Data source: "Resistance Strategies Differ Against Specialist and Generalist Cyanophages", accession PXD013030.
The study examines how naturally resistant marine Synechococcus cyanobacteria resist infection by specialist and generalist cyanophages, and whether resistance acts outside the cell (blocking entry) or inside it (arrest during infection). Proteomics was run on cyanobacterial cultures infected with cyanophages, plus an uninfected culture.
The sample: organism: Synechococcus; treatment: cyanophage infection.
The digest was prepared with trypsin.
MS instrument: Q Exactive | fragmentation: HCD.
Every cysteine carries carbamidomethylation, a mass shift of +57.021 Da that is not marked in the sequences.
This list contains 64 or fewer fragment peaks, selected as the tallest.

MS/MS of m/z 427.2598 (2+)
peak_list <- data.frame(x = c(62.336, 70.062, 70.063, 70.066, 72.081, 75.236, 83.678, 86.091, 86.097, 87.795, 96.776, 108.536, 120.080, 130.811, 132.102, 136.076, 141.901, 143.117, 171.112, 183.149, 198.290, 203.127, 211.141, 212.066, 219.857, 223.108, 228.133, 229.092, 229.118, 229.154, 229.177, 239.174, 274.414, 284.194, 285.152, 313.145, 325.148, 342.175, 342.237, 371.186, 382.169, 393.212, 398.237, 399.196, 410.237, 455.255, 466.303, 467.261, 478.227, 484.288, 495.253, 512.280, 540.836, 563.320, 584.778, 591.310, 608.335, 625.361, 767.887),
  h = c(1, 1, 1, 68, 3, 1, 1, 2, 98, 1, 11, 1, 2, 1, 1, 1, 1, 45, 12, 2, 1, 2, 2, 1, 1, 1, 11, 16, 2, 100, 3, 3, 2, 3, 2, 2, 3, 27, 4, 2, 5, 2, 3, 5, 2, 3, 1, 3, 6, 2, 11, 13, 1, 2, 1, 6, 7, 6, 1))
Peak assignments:
y1 +L 132.102
y2 +P 229.154
y3 +L 342.237
b2 +GL 171.112
b3 +I 284.194
b4 +N 398.237
b5 +N 512.280
b6 +L 625.361
y2-H2O 211.141
b5-NH3 495.253
b6-NH3 608.335
a2 143.117
a5 484.288
internal-IN 228.133
internal-NN 229.092
internal-INN 342.175
internal-LINN 455.255
imm(P) 70.066
imm(L/I) 86.097
Peptide call: GLINNLPL
Confidence: almost certain, 99%
Mods: none
Elemental formula: C39H68N10O11
Theoretical neutral mass: 852.5069 Da
Cleavages seen: 6 of 7
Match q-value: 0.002
Peptide ends: one end was not made by the enzyme
Order not shown by the fragments: G1-L2